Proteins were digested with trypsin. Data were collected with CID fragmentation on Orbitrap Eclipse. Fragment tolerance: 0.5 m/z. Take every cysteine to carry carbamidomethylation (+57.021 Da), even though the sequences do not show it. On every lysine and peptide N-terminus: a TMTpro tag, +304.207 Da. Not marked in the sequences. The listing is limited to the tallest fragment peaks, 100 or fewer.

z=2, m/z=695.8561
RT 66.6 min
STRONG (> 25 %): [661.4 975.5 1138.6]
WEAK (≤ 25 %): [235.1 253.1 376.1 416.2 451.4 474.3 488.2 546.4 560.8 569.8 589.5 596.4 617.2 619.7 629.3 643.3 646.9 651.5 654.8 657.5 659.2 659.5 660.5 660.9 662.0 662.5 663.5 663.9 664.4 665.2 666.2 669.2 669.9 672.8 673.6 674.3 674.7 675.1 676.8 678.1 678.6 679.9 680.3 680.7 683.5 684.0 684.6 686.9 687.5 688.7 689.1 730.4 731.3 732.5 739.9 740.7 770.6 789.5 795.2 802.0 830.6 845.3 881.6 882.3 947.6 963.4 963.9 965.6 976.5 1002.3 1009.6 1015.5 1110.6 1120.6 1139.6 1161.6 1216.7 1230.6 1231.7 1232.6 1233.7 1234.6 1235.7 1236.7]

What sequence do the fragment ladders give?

Precursor neutral mass is 1389.698 Da (m/z 695.8561, charge state 2+).

y fragments, read from the C-terminus, starting with one water and one proton (19.018):
y2 253.1: +234.1 = a mass that would fit A + Y, or F + S, or H + P, or M(+15.99) + S
y3 416.2: +163.1 = Y
y? 730.4: +314.2 = a mass that would fit Q + W
y? 1015.5: +285.1 = a mass that would fit E + R, or V + W
Interval from the last y ion to the full peptide (MH+): 375.2 = A with the terminal +304.21

b ions, from the N-terminus, starting at a proton (1.007):
b1 376.1: +375.1 = A with the terminal +304.21
b3 546.4: +170.3 = a mass that would fit A + V, or G + L/I
b4 661.4: +115.0 = D
b5 732.5: +71.1 = A
b6 789.5: +57.0 = G
b7 975.5: +186.0 = W
b8 1138.6: +163.1 = Y
b9 1235.7: +97.1 = P
Between the last b ion and the whole peptide (MH+ - H2O): 137.0 = H

Result: A[170.3 Da]DAGWYPH, incomplete where a mass is shown.

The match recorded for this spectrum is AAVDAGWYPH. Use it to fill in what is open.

170.3: AV, 170.106 by calculation
Calculated mass 1389.700 Da; observed 1389.698 Da.

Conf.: 99%
What each peak is: 253.1 is y2; 416.2 is y3; 730.4 is y6; 1015.5 is y9; 376.1 is b1; 546.4 is b3; 661.4 is b4; 732.5 is b5; 789.5 is b6; 975.5 is b7; 1138.6 is b8; 1235.7 is b9; 235.1 is y2-H2O; 643.3 is b4-H2O; 947.6 is a7; 1110.6 is a8; 686.9 is precursor-H2O++; 731.3 is y6 M+1; 976.5 is b7 M+1; 1139.6 is b8 M+1; 1236.7 is b9 M+1